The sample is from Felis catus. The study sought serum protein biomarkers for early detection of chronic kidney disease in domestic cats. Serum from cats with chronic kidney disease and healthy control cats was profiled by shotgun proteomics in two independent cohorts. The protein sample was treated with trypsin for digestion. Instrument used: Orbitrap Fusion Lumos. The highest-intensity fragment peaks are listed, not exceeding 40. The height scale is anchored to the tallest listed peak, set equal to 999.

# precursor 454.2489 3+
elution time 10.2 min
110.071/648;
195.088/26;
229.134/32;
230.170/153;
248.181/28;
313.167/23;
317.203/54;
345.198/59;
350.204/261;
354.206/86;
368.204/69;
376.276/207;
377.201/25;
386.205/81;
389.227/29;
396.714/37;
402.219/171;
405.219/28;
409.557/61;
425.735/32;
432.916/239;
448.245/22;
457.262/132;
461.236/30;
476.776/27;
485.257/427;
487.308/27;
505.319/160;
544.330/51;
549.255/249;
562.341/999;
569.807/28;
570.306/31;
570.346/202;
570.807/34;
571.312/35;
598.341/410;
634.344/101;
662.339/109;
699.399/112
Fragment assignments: 376.276 [y1 +K[TMT6plex]] | 505.319 [y2 +E] | 562.341 [y3 +G] | 699.399 [y4 +H] | 350.204 [y4^2] | 345.198 [b1 +[TMT6plex]-D] | 402.219 [b2 +G] | 549.255 [b3 +M[Oxidation]] | 662.339 [b4 +L] | 487.308 [y2-H2O] | 544.330 [y3-H2O] | 485.257 [b3-CH4SO] | 598.341 [b4-CH4SO] | 317.203 [a1] | 634.344 [a4] | 432.916 [p-CH4SO^3] | 448.245 [p-H2O^3] | 195.088 [int HG] | 110.071 [immonium H] | 230.170 [intact tag]
Shortlist:
1. [TMT6plex]-DGM[Oxidation]LHGEK[TMT6plex], 99%
PTMs: a TMT 6/10/11-plex tag on the N-terminus, oxidation on M3 and a TMT 6/10/11-plex tag on K8
Formula: C52[13C]8H99N13[15N]2O18S
Monoisotopic mass: 1359.7222 Da
Precursor error: +1.9 ppm
Explained intensity: 81%
From protein: Beta-2-glycoprotein 1 (APOH, A0ABI7X0V5)
Protein positions: 288-295
Taxon: Felis catus
Neutral mass: 1359.725 Da